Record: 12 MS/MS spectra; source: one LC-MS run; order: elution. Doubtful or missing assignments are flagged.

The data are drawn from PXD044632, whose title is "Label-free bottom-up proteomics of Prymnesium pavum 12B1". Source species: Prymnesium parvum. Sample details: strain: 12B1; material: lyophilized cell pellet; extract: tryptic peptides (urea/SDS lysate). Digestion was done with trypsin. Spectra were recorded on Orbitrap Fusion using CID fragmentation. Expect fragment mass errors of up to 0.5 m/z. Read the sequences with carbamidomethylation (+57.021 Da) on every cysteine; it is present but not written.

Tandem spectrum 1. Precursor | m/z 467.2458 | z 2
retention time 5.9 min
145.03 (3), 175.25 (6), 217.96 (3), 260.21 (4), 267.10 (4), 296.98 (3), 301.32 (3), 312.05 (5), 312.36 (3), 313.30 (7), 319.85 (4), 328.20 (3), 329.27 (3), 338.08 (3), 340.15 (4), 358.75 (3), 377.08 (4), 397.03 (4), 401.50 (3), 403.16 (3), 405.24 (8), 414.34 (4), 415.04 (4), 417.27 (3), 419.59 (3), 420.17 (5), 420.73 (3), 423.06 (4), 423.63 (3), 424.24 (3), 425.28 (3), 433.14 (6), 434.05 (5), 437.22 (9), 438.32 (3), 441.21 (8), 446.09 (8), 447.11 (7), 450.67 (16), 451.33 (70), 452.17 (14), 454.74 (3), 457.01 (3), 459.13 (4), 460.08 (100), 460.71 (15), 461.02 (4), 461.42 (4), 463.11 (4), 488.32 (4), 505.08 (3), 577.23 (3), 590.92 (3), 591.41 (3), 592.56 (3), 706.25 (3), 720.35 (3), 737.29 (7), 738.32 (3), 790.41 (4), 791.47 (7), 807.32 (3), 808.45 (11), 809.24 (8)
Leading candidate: unknown
Measured neutral mass: 932.477 Da

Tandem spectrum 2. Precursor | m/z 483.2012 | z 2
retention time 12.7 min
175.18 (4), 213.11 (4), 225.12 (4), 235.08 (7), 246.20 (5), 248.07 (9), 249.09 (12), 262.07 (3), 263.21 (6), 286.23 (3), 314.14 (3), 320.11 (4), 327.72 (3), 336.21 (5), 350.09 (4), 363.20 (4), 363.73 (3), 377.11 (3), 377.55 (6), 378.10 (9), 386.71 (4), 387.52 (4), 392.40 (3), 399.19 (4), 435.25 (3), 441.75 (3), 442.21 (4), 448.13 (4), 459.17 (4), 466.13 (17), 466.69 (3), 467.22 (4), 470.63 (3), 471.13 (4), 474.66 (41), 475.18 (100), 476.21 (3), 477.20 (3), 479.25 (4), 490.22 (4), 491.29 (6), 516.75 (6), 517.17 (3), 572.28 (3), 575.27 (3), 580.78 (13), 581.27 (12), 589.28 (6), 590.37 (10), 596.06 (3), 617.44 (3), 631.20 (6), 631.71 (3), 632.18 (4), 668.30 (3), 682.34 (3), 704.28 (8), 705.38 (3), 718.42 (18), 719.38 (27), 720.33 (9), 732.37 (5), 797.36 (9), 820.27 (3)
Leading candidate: no confident match
Measured neutral mass: 964.388 Da

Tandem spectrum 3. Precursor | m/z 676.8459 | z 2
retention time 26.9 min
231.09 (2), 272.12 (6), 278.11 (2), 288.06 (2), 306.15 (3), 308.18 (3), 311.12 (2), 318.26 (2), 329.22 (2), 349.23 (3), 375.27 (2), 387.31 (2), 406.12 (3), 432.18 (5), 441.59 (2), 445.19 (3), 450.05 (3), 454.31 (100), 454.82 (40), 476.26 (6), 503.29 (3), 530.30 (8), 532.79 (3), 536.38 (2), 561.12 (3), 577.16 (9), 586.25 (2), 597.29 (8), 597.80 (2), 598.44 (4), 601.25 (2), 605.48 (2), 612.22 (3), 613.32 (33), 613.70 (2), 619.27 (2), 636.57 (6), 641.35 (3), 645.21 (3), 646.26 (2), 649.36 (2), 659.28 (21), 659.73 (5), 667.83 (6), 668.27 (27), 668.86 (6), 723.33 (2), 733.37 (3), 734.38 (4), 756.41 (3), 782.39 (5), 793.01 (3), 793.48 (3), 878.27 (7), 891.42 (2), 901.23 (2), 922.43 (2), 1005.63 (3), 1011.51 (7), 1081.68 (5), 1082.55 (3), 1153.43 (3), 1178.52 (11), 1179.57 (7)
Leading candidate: none found
Measured neutral mass: 1351.677 Da

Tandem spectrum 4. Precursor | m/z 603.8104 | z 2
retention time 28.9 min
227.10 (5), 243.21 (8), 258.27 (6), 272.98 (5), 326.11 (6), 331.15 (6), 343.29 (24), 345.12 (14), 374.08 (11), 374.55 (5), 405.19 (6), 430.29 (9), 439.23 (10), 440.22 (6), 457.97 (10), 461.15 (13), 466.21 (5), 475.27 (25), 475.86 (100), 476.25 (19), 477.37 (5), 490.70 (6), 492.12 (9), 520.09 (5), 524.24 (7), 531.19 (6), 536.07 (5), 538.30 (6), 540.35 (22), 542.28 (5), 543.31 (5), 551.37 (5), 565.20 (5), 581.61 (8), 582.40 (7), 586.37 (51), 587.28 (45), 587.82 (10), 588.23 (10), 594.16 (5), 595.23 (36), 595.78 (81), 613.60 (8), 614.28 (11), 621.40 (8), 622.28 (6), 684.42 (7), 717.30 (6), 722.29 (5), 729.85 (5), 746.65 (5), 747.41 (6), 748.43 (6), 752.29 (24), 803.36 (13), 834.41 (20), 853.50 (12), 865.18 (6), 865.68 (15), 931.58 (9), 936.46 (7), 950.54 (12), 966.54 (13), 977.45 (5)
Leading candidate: no peptide assigned
Measured neutral mass: 1205.606 Da

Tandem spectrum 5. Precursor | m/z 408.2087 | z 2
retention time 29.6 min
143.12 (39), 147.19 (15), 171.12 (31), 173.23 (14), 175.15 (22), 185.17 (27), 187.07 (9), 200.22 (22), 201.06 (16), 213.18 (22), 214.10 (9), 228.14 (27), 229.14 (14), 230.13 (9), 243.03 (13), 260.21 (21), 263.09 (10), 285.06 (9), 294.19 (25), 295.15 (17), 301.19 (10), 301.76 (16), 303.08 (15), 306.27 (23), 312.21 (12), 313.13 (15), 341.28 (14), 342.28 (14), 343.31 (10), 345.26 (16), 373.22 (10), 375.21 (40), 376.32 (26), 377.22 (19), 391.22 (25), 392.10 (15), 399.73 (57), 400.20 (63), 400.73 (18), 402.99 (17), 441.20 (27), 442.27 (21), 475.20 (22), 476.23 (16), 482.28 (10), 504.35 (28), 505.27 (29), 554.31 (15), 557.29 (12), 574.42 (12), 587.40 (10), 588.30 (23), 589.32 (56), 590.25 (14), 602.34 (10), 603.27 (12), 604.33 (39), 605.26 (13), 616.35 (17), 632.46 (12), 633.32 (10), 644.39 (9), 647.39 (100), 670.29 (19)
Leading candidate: no confident match
Measured neutral mass: 814.403 Da

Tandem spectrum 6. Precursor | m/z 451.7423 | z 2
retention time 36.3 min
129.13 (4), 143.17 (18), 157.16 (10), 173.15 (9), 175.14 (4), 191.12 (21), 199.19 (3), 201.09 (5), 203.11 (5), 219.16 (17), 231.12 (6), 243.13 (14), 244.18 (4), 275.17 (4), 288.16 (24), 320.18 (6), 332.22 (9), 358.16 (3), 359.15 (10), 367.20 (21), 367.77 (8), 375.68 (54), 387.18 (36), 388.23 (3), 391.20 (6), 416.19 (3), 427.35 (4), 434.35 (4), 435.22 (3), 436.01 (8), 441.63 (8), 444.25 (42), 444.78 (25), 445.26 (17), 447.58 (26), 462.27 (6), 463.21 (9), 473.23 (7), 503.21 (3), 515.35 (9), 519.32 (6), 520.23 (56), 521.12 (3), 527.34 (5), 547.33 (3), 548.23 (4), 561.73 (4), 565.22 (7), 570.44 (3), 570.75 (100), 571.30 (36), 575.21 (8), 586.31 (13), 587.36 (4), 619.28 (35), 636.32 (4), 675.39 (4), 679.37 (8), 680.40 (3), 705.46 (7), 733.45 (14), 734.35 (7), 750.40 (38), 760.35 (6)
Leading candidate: no reliable match
Measured neutral mass: 901.470 Da

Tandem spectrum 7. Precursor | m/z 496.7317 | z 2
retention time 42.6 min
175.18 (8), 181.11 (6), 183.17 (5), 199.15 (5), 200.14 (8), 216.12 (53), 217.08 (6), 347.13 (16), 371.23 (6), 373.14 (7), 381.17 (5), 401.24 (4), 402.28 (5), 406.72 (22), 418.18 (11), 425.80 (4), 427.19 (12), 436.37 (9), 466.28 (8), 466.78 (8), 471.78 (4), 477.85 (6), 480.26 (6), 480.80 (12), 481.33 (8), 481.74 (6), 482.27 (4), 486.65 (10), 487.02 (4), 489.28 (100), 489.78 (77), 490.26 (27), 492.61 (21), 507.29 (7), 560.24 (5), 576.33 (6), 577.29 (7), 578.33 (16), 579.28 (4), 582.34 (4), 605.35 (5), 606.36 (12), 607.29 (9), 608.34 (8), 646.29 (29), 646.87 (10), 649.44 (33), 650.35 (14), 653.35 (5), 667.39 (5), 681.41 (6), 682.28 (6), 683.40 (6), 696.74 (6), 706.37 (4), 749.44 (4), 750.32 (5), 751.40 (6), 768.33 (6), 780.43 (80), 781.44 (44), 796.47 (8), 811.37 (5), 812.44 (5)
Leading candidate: unknown
Measured neutral mass: 991.449 Da

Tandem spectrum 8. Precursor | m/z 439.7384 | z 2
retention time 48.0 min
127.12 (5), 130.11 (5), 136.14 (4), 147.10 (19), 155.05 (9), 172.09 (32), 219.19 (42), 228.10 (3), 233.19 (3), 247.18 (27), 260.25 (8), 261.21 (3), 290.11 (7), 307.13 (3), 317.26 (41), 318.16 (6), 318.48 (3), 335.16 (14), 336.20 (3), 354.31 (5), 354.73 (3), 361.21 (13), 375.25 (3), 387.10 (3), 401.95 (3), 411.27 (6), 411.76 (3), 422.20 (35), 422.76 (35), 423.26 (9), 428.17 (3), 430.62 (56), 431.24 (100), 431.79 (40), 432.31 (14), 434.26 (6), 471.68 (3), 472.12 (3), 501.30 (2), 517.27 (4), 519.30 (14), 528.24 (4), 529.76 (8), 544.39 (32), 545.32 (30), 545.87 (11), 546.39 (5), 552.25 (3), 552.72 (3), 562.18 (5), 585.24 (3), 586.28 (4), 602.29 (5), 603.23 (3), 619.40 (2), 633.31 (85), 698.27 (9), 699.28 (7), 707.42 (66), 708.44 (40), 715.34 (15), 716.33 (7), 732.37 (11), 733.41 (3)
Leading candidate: unidentified
Measured neutral mass: 877.462 Da

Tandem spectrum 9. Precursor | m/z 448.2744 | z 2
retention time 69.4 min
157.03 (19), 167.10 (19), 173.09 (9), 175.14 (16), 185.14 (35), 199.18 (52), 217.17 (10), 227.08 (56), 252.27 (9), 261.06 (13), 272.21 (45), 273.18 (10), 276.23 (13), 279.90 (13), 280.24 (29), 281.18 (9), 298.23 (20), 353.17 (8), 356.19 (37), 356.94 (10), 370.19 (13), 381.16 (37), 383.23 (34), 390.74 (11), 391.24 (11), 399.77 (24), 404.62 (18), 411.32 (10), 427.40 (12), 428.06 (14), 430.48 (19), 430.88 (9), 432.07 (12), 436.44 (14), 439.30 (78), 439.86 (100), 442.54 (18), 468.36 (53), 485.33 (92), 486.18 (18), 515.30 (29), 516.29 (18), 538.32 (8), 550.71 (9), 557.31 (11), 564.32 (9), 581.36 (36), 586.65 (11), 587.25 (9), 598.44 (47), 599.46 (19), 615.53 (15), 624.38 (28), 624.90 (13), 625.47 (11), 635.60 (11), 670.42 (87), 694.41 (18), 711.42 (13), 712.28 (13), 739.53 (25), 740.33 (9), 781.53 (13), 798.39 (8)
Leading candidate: VLPASRPR - 0.45; alternatively ASRIPVPR - 0.20
Different peptides fit this precursor.
Measured neutral mass: 894.534 Da
Peak labels (first sequence): y1 at 175.14, y2 at 272.21, y4 at 515.30, b4 at 381.16, b5 at 468.36, b6 at 624.38, a2 at 185.14, parent-H2O++ at 439.30

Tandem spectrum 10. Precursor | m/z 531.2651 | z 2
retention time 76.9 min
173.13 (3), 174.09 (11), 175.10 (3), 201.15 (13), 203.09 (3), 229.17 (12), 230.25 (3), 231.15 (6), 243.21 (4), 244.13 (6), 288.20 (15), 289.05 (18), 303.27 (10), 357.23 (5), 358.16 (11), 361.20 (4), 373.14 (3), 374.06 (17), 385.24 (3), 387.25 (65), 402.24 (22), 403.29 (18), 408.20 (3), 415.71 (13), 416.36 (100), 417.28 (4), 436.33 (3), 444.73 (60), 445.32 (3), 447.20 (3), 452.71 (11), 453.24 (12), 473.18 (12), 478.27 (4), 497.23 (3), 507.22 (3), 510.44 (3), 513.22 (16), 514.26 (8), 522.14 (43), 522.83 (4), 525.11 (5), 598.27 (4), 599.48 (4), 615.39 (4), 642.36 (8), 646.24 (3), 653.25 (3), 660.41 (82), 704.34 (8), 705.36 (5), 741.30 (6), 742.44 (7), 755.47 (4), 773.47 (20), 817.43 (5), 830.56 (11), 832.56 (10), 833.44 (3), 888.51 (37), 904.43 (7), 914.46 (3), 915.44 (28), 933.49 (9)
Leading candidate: [+42.0106]-MDLEDLRK - 0.95
Error: -6.3 ppm
Measured neutral mass: 1060.516 Da
Peak labels: y2 at 303.27, y3 at 416.36, y5 at 660.41, y6 at 773.47, y6++ at 387.25, y7 at 888.51, y7++ at 444.73, b1 at 174.09, b2 at 289.05, b3 at 402.24, b5 at 646.24, b7 at 915.44, y5-H2O at 642.36, y6-H2O at 755.47, b4-H2O at 513.22, b6-H2O at 741.30, a3 at 374.06, parent-H2O++ at 522.14, y3 iso1 at 417.28

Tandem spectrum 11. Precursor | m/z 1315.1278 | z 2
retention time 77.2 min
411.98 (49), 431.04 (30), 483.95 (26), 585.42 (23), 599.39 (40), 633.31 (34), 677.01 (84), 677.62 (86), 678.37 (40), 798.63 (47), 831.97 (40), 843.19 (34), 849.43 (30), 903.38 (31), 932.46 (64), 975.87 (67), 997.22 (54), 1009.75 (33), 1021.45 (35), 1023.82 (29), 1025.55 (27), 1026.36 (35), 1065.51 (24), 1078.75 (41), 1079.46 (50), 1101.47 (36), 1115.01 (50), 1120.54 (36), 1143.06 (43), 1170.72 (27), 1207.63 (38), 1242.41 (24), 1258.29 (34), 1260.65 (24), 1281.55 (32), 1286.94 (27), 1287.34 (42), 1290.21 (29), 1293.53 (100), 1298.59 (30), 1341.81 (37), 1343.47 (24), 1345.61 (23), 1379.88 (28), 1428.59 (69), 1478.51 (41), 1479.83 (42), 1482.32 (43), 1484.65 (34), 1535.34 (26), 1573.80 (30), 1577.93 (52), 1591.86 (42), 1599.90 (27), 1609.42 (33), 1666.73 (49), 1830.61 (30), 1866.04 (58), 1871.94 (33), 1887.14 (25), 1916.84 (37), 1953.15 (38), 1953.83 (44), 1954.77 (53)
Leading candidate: no peptide assigned
Measured neutral mass: 2628.241 Da

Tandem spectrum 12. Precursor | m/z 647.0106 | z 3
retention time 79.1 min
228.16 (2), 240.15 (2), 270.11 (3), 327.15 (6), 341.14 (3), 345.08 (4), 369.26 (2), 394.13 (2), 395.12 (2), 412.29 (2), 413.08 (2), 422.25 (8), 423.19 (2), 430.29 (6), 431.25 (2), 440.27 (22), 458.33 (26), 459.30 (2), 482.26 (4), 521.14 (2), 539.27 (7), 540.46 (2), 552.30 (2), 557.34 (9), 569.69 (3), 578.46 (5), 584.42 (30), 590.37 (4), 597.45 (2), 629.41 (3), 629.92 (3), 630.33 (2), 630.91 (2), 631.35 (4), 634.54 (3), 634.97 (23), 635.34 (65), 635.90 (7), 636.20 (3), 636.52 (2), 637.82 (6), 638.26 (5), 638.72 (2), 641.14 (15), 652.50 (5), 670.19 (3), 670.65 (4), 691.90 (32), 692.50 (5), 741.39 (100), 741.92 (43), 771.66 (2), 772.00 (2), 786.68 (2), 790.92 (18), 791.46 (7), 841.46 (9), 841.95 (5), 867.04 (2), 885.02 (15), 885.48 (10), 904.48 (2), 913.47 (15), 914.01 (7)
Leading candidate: IGSTVVLPYRGDEIYTR - 0.99
Error: -5.7 ppm
Measured neutral mass: 1938.010 Da
Peak labels: y4 at 552.30, y10++ at 635.34, y11++ at 691.90, y12++ at 741.39, y13++ at 790.92, y14++ at 841.46, y15++ at 885.02, y16++ at 913.47, b5 at 458.33, b6 at 557.34, b12++ at 629.92, y3-NH3 at 422.25, y15-H2O+++ at 584.42, b5-H2O at 440.27, b6-H2O at 539.27, parent-H2O+++ at 641.14, y3-NH3 iso1 at 423.19, b5 iso1 at 459.30, b6-H2O iso1 at 540.46